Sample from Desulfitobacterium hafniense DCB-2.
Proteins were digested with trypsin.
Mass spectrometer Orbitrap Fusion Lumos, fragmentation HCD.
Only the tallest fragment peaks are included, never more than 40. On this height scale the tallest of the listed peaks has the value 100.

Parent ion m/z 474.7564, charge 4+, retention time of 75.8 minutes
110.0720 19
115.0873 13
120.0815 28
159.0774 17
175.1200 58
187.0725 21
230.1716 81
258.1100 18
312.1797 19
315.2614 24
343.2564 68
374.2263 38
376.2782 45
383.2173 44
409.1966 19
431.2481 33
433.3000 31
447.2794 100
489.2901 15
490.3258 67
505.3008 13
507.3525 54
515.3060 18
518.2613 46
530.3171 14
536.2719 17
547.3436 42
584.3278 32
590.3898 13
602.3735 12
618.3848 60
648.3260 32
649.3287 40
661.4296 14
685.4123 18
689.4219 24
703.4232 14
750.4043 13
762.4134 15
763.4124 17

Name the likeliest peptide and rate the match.
1. [+229.1629]-LFQAAADAETLH[+15.9949]AHR - good

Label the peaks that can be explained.
y1 +R (175.1200) | y2 +H (312.1797) | y3 +A (383.2173) | y4 +H[+15.9949] (536.2719) | y6 +TL (750.4043) | b1 +[+229.1629]-L (343.2564) | b2 +F (490.3258) | b3 +Q (618.3848) | b4 +A (689.4219) | y4-H2O (518.2613) | a1 (315.2614) | a3 (590.3898) | a4 (661.4296) | internal AAD (258.1100) | imm(H) (110.0720) | imm(F) (120.0815) | cleaved tag (230.1716)

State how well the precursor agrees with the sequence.
The mass error is +5.9 ppm, as the calculated m/z is 474.7536.

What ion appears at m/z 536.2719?
The annotation at m/z 536.2719 is y4, which stands for the last 4 residues (HAHR), charge 1+.

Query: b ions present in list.
b1, b2, b3 and b4.

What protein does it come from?
Rubrerythrin (Dhaf_2295, B8FT92), residues 42 to 56.